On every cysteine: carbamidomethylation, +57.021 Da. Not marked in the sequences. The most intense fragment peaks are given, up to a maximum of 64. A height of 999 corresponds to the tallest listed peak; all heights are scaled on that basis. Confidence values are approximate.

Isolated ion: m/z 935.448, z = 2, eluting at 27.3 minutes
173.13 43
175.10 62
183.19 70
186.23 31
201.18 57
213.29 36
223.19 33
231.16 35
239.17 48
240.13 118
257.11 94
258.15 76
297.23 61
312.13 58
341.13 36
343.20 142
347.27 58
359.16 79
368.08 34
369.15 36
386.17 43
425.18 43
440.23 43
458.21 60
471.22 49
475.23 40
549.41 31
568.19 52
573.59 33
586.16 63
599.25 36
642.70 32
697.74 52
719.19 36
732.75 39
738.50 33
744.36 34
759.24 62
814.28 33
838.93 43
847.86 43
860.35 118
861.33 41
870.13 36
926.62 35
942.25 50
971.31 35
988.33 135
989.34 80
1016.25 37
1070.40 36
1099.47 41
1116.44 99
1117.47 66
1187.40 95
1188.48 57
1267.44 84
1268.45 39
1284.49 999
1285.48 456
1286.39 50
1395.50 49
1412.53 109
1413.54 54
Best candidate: VTEQQPAQQTCQQPAR (prob. 0.99)
Theoretical neutral mass: 1868.8799 Da
Explained intensity: 68%
Backbone bonds with an ion: 12 of 15
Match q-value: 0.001
Protein's organism: Plasmodium berghei
Order not shown by the fragments: V1-T2, E3-Q4, P14-A15
Peak assignments: 1284.49 (y11); 1285.48 (y11 iso1); 343.20 (y3); 988.33 (y8); 860.35 (y7); 1412.53 (y12); 1116.44 (y9); 1187.40 (y10); 1267.44 (y11-17); 989.34 (y8 iso1); 1117.47 (y9 iso1); 586.16 (b5); 175.10 (y1); 759.24 (y6); 458.21 (b4); 312.13 (b3-18); 201.18 (b2); 1188.48 (y10 iso1); 1413.54 (y12 iso1); 568.19 (b5-18); 1395.50 (y12-17); 471.22 (y4); 173.13 (a2); 440.23 (b4-18); 861.33 (y7 iso1); 1099.47 (y9-17); 1268.45 (y11-17 iso1); 599.25 (y5); 971.31 (y8-17); 642.70 (y11^2+)

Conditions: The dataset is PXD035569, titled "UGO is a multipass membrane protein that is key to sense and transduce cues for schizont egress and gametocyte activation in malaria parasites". The sample under study is from Plasmodium berghei ANKA. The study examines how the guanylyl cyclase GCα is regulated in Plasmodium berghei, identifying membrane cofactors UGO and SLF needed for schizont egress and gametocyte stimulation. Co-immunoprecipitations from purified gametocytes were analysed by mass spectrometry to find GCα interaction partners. Digestion: trypsin. Source instrument: Orbitrap Fusion Lumos. Fragment m/z values are accurate only to about 0.5.